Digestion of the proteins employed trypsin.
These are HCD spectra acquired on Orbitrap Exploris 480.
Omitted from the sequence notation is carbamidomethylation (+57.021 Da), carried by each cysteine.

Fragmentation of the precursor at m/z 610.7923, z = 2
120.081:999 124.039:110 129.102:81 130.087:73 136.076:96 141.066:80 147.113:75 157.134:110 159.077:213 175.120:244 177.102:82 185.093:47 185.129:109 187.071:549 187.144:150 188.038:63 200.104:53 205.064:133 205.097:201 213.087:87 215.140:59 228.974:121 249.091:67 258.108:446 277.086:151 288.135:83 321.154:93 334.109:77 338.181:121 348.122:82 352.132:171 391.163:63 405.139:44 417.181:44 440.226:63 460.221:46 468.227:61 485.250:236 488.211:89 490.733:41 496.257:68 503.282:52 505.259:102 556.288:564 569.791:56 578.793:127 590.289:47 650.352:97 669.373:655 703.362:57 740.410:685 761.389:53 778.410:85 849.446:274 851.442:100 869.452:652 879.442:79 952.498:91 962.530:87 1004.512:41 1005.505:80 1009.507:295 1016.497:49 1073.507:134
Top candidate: FGM[+15.9949]EALAFYR (99%)
Formula: C57H81N13O15S
Precursor error: +0.4 ppm
Cleavages seen: 9 of 9
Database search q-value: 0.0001
Measured neutral mass: 1219.570 Da
Assigned peaks: 120.081: imm F; 740.410: y6; 669.373: y5; 869.452: y7; 556.288: y4; 1009.507: y9-CH4SO; 175.120: y1; 485.250: y3; 205.097: b2; 352.132: b3; 277.086: int M[+15.9949]E; 1073.507: y9; 205.064: int GM[+15.9949]; 578.793: precursor-CH4SO²⁺; 338.181: y2; 157.134: int AL-CO; 185.129: int AL; 851.442: y7-H2O; 136.076: imm Y; 321.154: y2-NH3; 488.211: b5-CH4SO; 288.135: b3-CH4SO; 177.102: a2; 348.122: int M[+15.9949]EA; 334.109: int GM[+15.9949]E; 249.091: int M[+15.9949]E-CO; 468.227: y3-NH3; 1016.497: y8